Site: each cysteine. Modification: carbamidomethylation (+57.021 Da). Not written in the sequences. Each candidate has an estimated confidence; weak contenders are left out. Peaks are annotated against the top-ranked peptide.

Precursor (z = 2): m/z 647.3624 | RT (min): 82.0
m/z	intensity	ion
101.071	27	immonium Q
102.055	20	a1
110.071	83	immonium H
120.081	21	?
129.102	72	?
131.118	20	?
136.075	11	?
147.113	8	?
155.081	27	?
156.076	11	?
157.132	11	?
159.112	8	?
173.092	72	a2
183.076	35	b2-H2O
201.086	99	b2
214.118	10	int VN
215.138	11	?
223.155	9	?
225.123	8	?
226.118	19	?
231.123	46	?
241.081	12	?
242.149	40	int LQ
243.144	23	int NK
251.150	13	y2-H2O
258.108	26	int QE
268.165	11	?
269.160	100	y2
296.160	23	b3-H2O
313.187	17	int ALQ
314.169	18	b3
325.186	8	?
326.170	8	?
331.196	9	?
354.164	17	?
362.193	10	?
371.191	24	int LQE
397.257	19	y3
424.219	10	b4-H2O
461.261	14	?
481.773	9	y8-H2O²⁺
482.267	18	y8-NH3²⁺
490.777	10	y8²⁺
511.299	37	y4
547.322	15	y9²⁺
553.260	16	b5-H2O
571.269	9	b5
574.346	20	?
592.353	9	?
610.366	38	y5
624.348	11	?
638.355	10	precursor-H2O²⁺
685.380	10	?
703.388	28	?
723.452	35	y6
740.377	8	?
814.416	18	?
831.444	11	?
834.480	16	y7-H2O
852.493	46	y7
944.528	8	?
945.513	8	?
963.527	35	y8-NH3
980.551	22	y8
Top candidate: EALQELVNKHL
P(correct): 99%
Calculated mass: 1292.7089 Da | Precursor mass error: +1.1 ppm | Intensity explained: 66% | Bonds covered: 8 of 10 | Source protein: Thioredoxin (trxA, P14949) | Position in protein: 94-104 | Observed mass: 1292.710 Da | Residues whose order the peaks leave open: E1-A2, H10-L11

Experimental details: Origin (species): Bacillus subtilis subsp. subtilis str. 168. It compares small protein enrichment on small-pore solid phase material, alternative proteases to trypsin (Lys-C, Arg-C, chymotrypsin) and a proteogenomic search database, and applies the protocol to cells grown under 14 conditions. Experimental condition: strain: 168 trp+; material: cells (intracellular proteins); extract: Lys-C digest; method: Q Exactive, HCD. Proteolysis: trypsin. Fragmentation was carried out by HCD.